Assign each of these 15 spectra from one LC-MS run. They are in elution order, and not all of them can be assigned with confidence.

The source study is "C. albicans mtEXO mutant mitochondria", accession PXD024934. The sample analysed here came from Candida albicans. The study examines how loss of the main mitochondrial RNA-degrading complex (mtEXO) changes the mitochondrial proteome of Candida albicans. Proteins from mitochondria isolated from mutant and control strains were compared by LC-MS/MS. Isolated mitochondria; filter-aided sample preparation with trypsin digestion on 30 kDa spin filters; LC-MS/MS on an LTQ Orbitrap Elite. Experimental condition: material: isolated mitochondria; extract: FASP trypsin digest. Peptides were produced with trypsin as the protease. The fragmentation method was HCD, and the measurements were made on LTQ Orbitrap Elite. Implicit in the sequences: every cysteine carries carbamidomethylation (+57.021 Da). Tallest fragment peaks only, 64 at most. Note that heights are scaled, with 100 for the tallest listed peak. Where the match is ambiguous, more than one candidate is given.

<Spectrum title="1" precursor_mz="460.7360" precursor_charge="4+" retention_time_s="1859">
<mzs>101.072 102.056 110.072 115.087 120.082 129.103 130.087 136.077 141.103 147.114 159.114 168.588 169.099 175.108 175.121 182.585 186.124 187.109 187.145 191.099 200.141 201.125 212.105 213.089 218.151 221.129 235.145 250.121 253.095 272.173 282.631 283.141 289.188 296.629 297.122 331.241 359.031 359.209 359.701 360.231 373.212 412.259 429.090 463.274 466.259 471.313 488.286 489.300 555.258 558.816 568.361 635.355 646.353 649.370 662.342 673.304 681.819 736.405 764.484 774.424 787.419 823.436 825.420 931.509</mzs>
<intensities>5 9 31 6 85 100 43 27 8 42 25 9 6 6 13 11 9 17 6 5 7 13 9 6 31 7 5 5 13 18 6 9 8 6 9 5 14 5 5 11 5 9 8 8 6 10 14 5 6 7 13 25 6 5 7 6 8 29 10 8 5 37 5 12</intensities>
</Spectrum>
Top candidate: KDHGGNN(+0.98)GKPNAGNFIAK, 0.75; KDHGGN(+0.98)NGKPNAGNFIAK, 0.15
Too few site-determining ions to place the modification firmly.
Fragment assignments under the best match: imm. H at 110.072, imm. F at 120.082, y1-H2O at 129.103, y1-NH3 at 130.087, y1 at 147.114, b3-NH3^2+ at 182.585, b3^2+ at 191.099, y2-H2O at 200.141, y2-NH3 at 201.125, y2 at 218.151, PNA internal at 283.141, b6-NH3^2+ at 296.629, y3 at 331.241, y9^2+ at 466.259, y11^2+ at 558.816, y6 at 649.370, b14-NH3^2+ at 673.304, b14^2+ at 681.819, y9 at 931.509

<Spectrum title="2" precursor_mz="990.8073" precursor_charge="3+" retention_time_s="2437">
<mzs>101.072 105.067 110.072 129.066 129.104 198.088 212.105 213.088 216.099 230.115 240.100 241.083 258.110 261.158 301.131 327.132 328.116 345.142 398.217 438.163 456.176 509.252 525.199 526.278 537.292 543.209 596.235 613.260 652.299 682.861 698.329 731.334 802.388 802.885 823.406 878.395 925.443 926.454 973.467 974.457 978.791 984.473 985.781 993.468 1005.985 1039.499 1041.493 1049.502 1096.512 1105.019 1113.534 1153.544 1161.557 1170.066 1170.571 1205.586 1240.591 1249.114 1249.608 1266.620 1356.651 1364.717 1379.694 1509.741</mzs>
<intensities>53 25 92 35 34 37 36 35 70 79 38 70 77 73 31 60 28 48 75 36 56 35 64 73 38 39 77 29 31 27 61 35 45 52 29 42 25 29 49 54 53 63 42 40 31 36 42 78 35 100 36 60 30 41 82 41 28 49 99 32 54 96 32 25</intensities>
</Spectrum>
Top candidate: QESQSAIQSGNGHHELLNNNLGDQHGGK picked at isotope +1, 0.99
Monoisotopic mass: 2968.3772 Da; Explained intensity: 68%; Stretches of unproven order: Q1-E2, G10-H13, N20-L21, G22-D23, G26-K28
Fragment assignments: a1 at 101.072, imm. H at 110.072, y1-H2O at 129.104, SQ-H2O internal at 198.088, SQ internal at 216.099, a2 at 230.115, b2-H2O at 240.100, b2-NH3 at 241.083, b2 at 258.110, y3 at 261.158, b3-H2O at 327.132, b3-NH3 at 328.116, b3 at 345.142, y4 at 398.217, b4-NH3 at 456.176, y5-NH3 at 509.252, y5 at 526.278, b5-NH3 at 543.209, b6-H2O at 613.260, y7 at 698.329, b14^2+ at 731.334, y15^2+ at 823.406, y9 at 925.443, y9 isotope at 926.454, prec-H2O^3+ at 984.473, y19^2+ at 1005.985, y10 at 1039.499, y20^2+ at 1049.502, y21-NH3^2+ at 1105.019, y21^2+ at 1113.534, y11 at 1153.544, y22-NH3^2+ at 1161.557, y22^2+ at 1170.066, y22^2+ isotope at 1170.571, y23^2+ at 1205.586, y24-NH3^2+ at 1240.591, y24^2+ at 1249.114, y12-NH3 at 1249.608, y12 at 1266.620, y26^2+ at 1356.651, y13 at 1379.694

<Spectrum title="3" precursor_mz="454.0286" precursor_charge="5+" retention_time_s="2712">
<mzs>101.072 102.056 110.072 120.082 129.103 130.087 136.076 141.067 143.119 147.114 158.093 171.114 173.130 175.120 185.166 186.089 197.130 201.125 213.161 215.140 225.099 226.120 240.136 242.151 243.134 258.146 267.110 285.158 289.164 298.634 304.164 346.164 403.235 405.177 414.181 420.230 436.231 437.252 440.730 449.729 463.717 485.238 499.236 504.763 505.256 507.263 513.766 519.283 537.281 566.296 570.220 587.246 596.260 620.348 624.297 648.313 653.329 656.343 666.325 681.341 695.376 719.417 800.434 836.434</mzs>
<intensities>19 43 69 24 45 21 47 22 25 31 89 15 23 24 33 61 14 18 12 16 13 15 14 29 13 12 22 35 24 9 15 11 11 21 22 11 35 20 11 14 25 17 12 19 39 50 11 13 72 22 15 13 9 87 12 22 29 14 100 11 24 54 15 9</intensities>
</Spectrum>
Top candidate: HESTDKEVAELQELHDKEK picked at isotope +1, 0.99
Monoisotopic mass: 2264.0921 Da; Explained intensity: 27%; Stretches of unproven order: H1-E2, S3-D5, K6-E7, E10-L11, Q12-L14, D16-E18
Fragment assignments: imm. Q at 101.072, imm. E at 102.056, imm. H at 110.072, y1-H2O at 129.103, y1-NH3 at 130.087, y1 at 147.114, y2-H2O at 258.146, b2 at 267.110, b7-H2O^2+ at 405.177, b7^2+ at 414.181, y7-H2O^2+ at 440.730, b8^2+ at 463.717, b9^2+ at 499.236, y8-H2O^2+ at 504.763, y8-NH3^2+ at 505.256, y8^2+ at 513.766, y4 at 519.283, b5 at 570.220, y5 at 656.343

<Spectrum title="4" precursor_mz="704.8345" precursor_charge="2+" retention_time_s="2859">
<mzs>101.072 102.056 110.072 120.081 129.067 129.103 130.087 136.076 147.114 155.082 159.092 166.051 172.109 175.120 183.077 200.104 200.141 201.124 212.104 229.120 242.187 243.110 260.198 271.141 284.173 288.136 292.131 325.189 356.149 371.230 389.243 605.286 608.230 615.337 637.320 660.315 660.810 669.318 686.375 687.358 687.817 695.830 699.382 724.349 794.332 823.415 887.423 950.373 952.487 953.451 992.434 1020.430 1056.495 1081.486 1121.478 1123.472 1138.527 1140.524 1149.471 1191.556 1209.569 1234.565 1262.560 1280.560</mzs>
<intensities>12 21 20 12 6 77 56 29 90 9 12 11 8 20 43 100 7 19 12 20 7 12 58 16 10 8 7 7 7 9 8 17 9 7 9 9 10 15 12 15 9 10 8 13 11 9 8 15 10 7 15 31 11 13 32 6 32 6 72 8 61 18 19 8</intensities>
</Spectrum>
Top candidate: AQAGEEVSPEELK + a sodium ion in place of a proton (+21.982 Da) (site open), 0.90
Fragment assignments: imm. Q at 101.072, imm. E at 102.056, AG internal at 129.067, y1-H2O at 129.103, y1-NH3 at 130.087, y1 at 147.114, a2 at 172.109, b2-NH3 at 183.077, b2 at 200.104, EV-CO internal at 201.124, EV internal at 229.120, y2-H2O at 242.187, y2 at 260.198, b3 at 271.141, PEE internal at 356.149, y3-H2O at 371.230, y3 at 389.243, y11^2+ at 605.286, b6 at 608.230, y5 at 615.337, y12-H2O^2+ at 660.315, y12-NH3^2+ at 660.810, y12^2+ at 669.318, prec-H2O^2+ at 695.830, b8 at 794.332, a10 at 992.434, b10 at 1020.430, a11 at 1121.478, y10 at 1138.527, b11 at 1149.471, y11-H2O at 1191.556, y11 at 1209.569, a12 at 1234.565, b12 at 1262.560

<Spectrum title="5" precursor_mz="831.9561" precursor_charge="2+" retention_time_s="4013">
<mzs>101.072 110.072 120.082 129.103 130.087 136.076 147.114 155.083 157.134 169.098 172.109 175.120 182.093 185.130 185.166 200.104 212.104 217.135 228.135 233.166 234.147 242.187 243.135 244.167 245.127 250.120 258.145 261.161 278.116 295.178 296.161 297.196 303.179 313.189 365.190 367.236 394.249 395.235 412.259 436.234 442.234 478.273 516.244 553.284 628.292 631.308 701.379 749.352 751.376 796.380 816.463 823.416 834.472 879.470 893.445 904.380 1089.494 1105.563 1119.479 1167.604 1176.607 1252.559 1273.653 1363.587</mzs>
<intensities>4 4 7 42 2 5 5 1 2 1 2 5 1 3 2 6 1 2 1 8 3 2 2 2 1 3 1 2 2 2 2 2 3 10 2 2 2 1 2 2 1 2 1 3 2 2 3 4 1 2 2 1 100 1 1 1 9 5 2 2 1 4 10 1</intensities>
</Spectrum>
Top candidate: FIKPAPESTNVLMSK picked at isotope +1, 0.99
Monoisotopic mass: 1660.8858 Da; Explained intensity: 31%; Stretches of unproven order: F1-I2, P6-E7, S8-V11
Fragment assignments: imm. F at 120.082, y1-H2O at 129.103, y1-NH3 at 130.087, y1 at 147.114, a2 at 233.166, y2 at 234.147, b2 at 261.161, y3 at 365.190, y4 at 478.273, y10^2+ at 553.284, y13^2+ at 701.379, y8 at 879.470, y10 at 1105.563, b11-NH3 at 1167.604, y11 at 1176.607, y12 at 1273.653

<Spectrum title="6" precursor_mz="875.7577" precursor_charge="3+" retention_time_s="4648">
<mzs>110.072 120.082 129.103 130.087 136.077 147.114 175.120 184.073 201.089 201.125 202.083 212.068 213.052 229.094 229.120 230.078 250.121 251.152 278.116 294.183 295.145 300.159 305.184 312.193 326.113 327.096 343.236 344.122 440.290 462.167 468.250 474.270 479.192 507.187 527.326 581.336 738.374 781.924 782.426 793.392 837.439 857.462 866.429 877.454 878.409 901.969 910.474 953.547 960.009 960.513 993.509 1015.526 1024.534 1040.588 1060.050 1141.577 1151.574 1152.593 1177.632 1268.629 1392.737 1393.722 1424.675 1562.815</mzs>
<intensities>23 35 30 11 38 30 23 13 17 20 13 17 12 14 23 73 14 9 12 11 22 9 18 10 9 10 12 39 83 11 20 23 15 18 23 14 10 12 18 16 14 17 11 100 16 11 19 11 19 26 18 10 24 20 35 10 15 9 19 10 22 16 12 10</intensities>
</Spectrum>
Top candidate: N(+0.98)NNYAEVEQGISQHSANLQSPPVK, 0.45; NN(+0.98)NYAEVEQGISQHSANLQSPPVK, 0.30; NNN(+0.98)YAEVEQGISQHSANLQSPPVK, 0.25
Too few site-determining ions to place the modification firmly.
Fragment assignments under the best match: imm. H at 110.072, y1-H2O at 129.103, y1-NH3 at 130.087, imm. Y at 136.077, y1 at 147.114, AE internal at 201.089, IS internal at 201.125, a2 at 202.083, b2-H2O at 212.068, b2-NH3 at 213.052, NN internal at 229.094, EV internal at 229.120, b2 at 230.078, NY-CO internal at 250.121, NY internal at 278.116, PPV internal at 294.183, AEV internal at 300.159, b3-H2O at 326.113, b3-NH3 at 327.096, y3 at 343.236, b3 at 344.122, y4 at 440.290, a4 at 479.192, b4 at 507.187, y5 at 527.326, y15^2+ at 781.924, y15^2+ isotope at 782.426, y16-NH3^2+ at 837.439, y17-NH3^2+ at 901.969, y17^2+ at 910.474, y9 at 953.547, y18^2+ at 960.009, y18^2+ isotope at 960.513, y19-H2O^2+ at 1015.526, y19^2+ at 1024.534, y10 at 1040.588, y20^2+ at 1060.050, y21^2+ at 1141.577, y11 at 1177.632, y13 at 1392.737

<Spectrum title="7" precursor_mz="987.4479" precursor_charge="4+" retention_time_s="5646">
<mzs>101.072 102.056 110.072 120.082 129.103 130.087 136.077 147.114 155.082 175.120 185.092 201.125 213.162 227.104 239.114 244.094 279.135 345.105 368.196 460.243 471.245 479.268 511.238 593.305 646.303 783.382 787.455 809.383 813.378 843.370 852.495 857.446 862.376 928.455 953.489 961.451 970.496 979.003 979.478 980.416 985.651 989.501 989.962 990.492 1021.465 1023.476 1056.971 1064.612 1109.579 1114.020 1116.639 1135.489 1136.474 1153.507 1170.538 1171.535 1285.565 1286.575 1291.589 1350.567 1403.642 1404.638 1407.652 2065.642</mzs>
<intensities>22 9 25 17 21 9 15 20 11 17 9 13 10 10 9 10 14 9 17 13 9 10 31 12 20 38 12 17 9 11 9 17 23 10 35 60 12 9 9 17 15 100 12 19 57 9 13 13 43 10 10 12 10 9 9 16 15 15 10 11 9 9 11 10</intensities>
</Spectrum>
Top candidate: YLTHMSEVPGVNPYEHEEINN(+0.98)DQLNPDSENFNAK picked at isotope +1, 0.65; YLTHMSEVPGVNPYEHEEIN(+0.98)NDQLNPDSENFNAK picked at isotope +1, 0.10; YLTHMSEVPGVNPYEHEEINNDQLN(+0.98)PDSENFNAK picked at isotope +1, 0.05
Fragment assignments under the best match: imm. Q at 101.072, imm. E at 102.056, imm. H at 110.072, imm. F at 120.082, y1-H2O at 129.103, y1-NH3 at 130.087, imm. Y at 136.077, y1 at 147.114, y2-NH3 at 201.125, NN(+0.98)D internal at 345.105, PGVN internal at 368.196, y4 at 479.268, y9^2+ at 511.238, y5 at 593.305, b5 at 646.303, y7 at 809.383, b7 at 862.376, b8 at 961.451, y9 at 1021.465, b18^2+ at 1056.971, y10 at 1135.489, b20^2+ at 1170.538, b22^2+ at 1285.565

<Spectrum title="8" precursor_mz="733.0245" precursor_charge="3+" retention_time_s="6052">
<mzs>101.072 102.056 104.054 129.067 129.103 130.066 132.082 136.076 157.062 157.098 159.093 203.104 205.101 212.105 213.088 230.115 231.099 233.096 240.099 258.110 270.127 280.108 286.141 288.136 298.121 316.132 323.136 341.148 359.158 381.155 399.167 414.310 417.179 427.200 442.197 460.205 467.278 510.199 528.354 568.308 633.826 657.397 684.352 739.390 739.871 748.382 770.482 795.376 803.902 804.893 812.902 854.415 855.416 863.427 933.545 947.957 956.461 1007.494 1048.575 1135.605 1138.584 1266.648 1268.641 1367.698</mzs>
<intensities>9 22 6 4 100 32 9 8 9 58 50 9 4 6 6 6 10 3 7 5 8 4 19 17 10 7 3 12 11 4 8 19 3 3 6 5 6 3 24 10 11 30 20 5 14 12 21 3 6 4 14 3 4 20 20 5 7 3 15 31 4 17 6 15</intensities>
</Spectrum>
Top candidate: GVEWTEQTMSDYLENPK(+42.05)K, 0.85
Monoisotopic mass: 2196.0409 Da; Explained intensity: 88%; Stretches of unproven order: G1-V2, P16-K18
Fragment assignments: imm. Q at 101.072, imm. E at 102.056, imm. M at 104.054, a2 at 129.103, imm. Y at 136.076, b2 at 157.098, imm. W at 159.093, TE-CO internal at 203.104, TM-CO internal at 205.101, NP internal at 212.105, TE-H2O internal at 213.088, QT internal at 230.115, TE internal at 231.099, TM internal at 233.096, EQ-H2O internal at 240.099, EQ internal at 258.110, WT-H2O internal at 270.127, b3 at 286.141, WT internal at 288.136, EW-H2O internal at 298.121, EW internal at 316.132, ENP-H2O internal at 323.136, ENP internal at 341.148, TEQ internal at 359.158, EWT-H2O internal at 399.167, y3 at 414.310, EWT internal at 417.179, TEQT internal at 460.205, y7^2+ at 467.278, y4 at 528.354, y9^2+ at 568.308, y10^2+ at 633.826, y5 at 657.397, y11^2+ at 684.352, y12-NH3^2+ at 739.871, y12^2+ at 748.382, y6 at 770.482, y13-H2O^2+ at 803.902, y13^2+ at 812.902, y14-H2O^2+ at 854.415, y14^2+ at 863.427, y7 at 933.545, y15-NH3^2+ at 947.957, y15^2+ at 956.461, y8 at 1048.575, y9 at 1135.605, y10 at 1266.648, y11 at 1367.698

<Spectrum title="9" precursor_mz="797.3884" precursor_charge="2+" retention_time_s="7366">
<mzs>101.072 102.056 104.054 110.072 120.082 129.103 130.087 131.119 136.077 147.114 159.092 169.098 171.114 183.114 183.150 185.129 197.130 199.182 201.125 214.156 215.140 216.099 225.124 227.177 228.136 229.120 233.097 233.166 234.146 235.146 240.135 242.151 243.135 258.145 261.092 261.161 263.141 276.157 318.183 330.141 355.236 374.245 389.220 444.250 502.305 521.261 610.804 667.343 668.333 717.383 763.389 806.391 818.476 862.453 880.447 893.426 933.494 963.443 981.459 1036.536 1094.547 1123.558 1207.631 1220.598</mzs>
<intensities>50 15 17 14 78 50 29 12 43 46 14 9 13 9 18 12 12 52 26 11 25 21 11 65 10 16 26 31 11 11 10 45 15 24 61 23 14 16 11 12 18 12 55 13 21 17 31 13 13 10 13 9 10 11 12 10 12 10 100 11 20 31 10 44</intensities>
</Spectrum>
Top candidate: MELPWQELTPAEK and a sodium ion in place of a proton (+21.982 Da), position not fixed by the fragments, 0.90
Fragment assignments: imm. Q at 101.072, imm. E at 102.056, imm. M at 104.054, y1-H2O at 129.103, y1-NH3 at 130.087, y1 at 147.114, imm. W at 159.092, a2 at 233.097, y2-H2O at 258.145, b2 at 261.092, y2 at 276.157, y4 at 444.250, y10^2+ at 610.804, y11^2+ at 667.343, y10 at 1220.598

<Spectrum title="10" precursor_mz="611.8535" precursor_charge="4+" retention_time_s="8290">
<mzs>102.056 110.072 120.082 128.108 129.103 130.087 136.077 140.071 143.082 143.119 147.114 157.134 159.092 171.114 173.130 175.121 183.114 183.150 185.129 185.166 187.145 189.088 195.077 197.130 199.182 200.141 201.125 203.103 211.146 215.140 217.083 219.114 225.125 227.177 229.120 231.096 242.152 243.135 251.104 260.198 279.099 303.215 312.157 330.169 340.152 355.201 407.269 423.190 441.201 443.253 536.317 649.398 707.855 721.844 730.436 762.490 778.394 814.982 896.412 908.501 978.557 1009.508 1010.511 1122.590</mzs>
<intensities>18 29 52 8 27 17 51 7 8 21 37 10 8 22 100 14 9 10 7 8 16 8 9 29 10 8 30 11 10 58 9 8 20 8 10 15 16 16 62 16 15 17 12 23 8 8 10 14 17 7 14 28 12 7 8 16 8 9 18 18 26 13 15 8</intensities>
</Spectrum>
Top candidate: SIETGLTILEVLHKPWIDHIK picked at isotope +2, 0.85
Monoisotopic mass: 2441.3682 Da; Explained intensity: 30%; Stretches of unproven order: S1-I2, T4-K14, P15-H19
Fragment assignments: imm. E at 102.056, imm. H at 110.072, y1-H2O at 129.103, y1-NH3 at 130.087, y1 at 147.114, imm. W at 159.092, a2 at 173.130, b2-H2O at 183.114, b2 at 201.125, y2 at 260.198, b3-H2O at 312.157, b3 at 330.169, y7 at 908.501

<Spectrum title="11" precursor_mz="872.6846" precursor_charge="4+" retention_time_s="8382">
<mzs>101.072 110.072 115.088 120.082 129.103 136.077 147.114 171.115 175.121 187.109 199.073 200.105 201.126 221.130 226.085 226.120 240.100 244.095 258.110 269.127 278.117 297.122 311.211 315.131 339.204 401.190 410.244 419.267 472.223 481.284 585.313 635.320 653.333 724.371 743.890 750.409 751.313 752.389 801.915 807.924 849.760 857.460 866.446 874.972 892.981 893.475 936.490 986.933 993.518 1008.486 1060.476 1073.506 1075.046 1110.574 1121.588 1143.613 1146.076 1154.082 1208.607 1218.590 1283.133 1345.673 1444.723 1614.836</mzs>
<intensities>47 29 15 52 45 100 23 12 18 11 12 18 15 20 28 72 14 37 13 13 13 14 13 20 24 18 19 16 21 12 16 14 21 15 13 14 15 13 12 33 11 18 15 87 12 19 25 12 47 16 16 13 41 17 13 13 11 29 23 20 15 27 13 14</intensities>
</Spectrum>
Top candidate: ENAPQIAAQQESAYNSAVGLVHSIEETTESGKK picked at isotope +1, 0.95
Monoisotopic mass: 3485.6910 Da; Explained intensity: 68%; Stretches of unproven order: E1-N2, P4-I6, A8-Q10, G19-L20, T27-E29, S30-K32
Fragment assignments: imm. Q at 101.072, imm. H at 110.072, y1-H2O at 129.103, imm. Y at 136.077, y1 at 147.114, AV internal at 171.115, AQ internal at 200.105, y4-H2O^2+ at 201.126, b2-H2O at 226.085, PQ internal at 226.120, QE-H2O internal at 240.100, b2 at 244.095, QE internal at 258.110, YN internal at 278.117, b3-H2O at 297.122, b3 at 315.131, PQI internal at 339.204, APQI internal at 410.244, y4 at 419.267, b6-H2O at 635.320, b6 at 653.333, b7 at 724.371, y7 at 750.409, y15^2+ at 807.924, y16^2+ at 857.460, y17^2+ at 892.981, y17^2+ isotope at 893.475, y18^2+ at 936.490, y19^2+ at 993.518, y9 at 1008.486, y20^2+ at 1075.046, y21^2+ at 1110.574, y10 at 1121.588, y22^2+ at 1154.082, y11 at 1208.607, y23^2+ at 1218.590, y12 at 1345.673, y13 at 1444.723, y15 at 1614.836

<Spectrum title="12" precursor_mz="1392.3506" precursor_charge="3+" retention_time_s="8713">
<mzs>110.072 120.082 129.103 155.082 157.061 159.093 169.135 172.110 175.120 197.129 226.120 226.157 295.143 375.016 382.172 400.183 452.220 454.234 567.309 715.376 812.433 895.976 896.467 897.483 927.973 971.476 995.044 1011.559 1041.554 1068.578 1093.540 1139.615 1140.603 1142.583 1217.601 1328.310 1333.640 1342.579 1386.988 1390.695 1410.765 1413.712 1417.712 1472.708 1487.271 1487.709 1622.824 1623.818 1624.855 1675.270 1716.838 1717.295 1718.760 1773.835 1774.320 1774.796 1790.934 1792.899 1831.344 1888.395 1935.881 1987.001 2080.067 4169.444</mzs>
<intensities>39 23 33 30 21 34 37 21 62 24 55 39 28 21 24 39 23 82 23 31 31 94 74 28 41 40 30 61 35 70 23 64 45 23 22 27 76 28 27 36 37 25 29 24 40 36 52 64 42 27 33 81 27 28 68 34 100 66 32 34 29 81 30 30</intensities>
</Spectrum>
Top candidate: SSPGALDLSEEDFQ(+0.98)EHFGFPKPSTDKELIFYCLGGVR picked at isotope +1, 0.80; SSPGALDLSEEDFQEHFGFPKPSTDKELIFYCLGGVR picked at isotope +2, 0.05
Either deamidation, or the instrument picked a heavier isotope.
Fragment assignments under the best match: imm. H at 110.072, imm. F at 120.082, b2-H2O at 157.061, y1 at 175.120, b5-H2O at 382.172, b5 at 400.183, y16^2+ at 927.973, y8 at 971.476, y20^2+ at 1142.583, y24^2+ at 1413.712, y29^2+ at 1717.295, y30^2+ at 1773.835, y31^2+ at 1831.344, y18 at 2080.067

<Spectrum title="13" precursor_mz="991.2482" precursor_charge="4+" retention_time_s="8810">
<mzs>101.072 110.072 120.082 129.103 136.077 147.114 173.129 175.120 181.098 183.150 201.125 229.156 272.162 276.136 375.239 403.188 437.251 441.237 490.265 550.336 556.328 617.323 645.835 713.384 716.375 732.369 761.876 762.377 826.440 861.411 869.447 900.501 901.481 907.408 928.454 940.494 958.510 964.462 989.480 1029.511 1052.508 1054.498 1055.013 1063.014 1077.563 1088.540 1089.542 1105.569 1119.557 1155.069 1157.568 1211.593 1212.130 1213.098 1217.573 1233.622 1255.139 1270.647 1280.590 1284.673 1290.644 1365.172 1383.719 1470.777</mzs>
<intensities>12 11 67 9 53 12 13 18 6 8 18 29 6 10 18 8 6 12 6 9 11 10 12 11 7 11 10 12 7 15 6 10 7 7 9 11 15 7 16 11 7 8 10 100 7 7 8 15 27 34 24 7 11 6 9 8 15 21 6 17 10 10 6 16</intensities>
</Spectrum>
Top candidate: VLSHLYSSAFQGYSLALPTLGTTESVENLENQDSLR and a sodium ion in place of a proton (+21.982 Da), position not fixed by the fragments, 0.90
Fragment assignments: imm. Q at 101.072, imm. H at 110.072, imm. F at 120.082, imm. Y at 136.077, LS-CO internal at 173.129, y1 at 175.120, LS internal at 201.125, SLA internal at 272.162, FQ internal at 276.136, y3 at 375.239, b4 at 437.251, y4 at 490.265, b5 at 550.336, b11^2+ at 617.323, b12^2+ at 645.835, y6 at 732.369, b14-H2O^2+ at 761.876, b14-NH3^2+ at 762.377, y7 at 861.411, b8-H2O at 869.447, y16^2+ at 907.408, b9-H2O at 940.494, b9 at 958.510, y19-NH3^2+ at 1054.498, y19^2+ at 1063.014, y9 at 1088.540, y9 isotope at 1089.542, b10 at 1105.569, y20^2+ at 1119.557, y21^2+ at 1155.069, y22^2+ at 1211.593, y10 at 1217.573, b11 at 1233.622, y23^2+ at 1255.139, b12 at 1290.644, y25^2+ at 1365.172

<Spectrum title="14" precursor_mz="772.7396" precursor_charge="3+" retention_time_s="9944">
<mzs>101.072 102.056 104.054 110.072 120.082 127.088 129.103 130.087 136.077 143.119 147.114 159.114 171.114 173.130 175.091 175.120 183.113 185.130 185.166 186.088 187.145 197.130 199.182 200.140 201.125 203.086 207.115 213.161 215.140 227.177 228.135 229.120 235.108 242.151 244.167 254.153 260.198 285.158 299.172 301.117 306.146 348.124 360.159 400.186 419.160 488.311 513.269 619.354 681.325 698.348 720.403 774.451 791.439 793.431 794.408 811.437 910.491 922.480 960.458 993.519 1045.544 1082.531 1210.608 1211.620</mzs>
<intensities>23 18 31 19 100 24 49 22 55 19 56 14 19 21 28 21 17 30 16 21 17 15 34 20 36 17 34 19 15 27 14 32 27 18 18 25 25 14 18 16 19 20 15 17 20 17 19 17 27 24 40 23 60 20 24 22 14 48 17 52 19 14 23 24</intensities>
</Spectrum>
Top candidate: LDGNIANIVN(+0.98)GAGLAMATMDIIK, 0.90
Monoisotopic mass: 2315.1865 Da; Explained intensity: 51%; Stretches of unproven order: L1-D2, G3-N4, A6-N7, V9-G13
Fragment assignments: imm. M at 104.054, y1-H2O at 129.103, y1-NH3 at 130.087, y1 at 147.114, GAG internal at 186.088, y3^2+ at 187.145, a2 at 201.125, b2 at 229.120, AGL internal at 242.151, y2 at 260.198, GNI internal at 285.158, NIA internal at 299.172, N(+0.98)GAG internal at 301.117, TMD internal at 348.124, MDI internal at 360.159, b4 at 400.186, ATMD internal at 419.160, y4 at 488.311, b5 at 513.269, y5 at 619.354, b7-NH3 at 681.325, b7 at 698.348, y6 at 720.403, y7 at 791.439, b8-H2O at 793.431, b8-NH3 at 794.408, b8 at 811.437, y8 at 922.480, y9 at 993.519, b13 at 1210.608, b13 isotope at 1211.620

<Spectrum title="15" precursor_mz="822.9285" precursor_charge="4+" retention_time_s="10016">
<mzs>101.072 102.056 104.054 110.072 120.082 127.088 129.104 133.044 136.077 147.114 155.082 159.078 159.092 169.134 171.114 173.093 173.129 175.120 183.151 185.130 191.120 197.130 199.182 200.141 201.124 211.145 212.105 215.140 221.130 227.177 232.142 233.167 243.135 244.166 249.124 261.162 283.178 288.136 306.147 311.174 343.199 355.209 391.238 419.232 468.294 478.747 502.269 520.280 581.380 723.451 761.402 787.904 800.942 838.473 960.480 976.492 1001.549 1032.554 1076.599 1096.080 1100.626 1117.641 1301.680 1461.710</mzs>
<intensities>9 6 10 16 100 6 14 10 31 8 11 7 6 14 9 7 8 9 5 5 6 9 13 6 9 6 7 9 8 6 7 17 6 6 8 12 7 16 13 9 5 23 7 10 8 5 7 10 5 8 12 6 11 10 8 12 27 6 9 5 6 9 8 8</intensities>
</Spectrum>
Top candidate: ASFITPVPGGVGPMTVAMLCSNVYDAALIHAK picked at isotope +1, 0.90
Monoisotopic mass: 3286.6552 Da; Explained intensity: 73%; Stretches of unproven order: A1-S2, P6-M18, S21-N22, H30-A31
Fragment assignments: imm. M at 104.054, imm. H at 110.072, imm. F at 120.082, PG-CO internal at 127.088, y1-H2O at 129.104, imm. C(cam) at 133.044, imm. Y at 136.077, y1 at 147.114, PG internal at 155.082, b2 at 159.078, PV-CO internal at 169.134, VA internal at 171.114, AL internal at 185.130, PV internal at 197.130, LI-CO internal at 199.182, y2-H2O at 200.141, y2-NH3 at 201.124, PGG internal at 212.105, IT internal at 215.140, LI internal at 227.177, FI-CO internal at 233.167, FI internal at 261.162, b3-H2O at 288.136, b3 at 306.147, VPGG internal at 311.174, y3 at 355.209, a4 at 391.238, b4 at 419.232, y4 at 468.294, b5-H2O at 502.269, b5 at 520.280, y5 at 581.380, y7 at 723.451, y14^2+ at 787.904, y8 at 838.473, y9 at 1001.549, y10 at 1100.626, y12 at 1301.680, y13 at 1461.710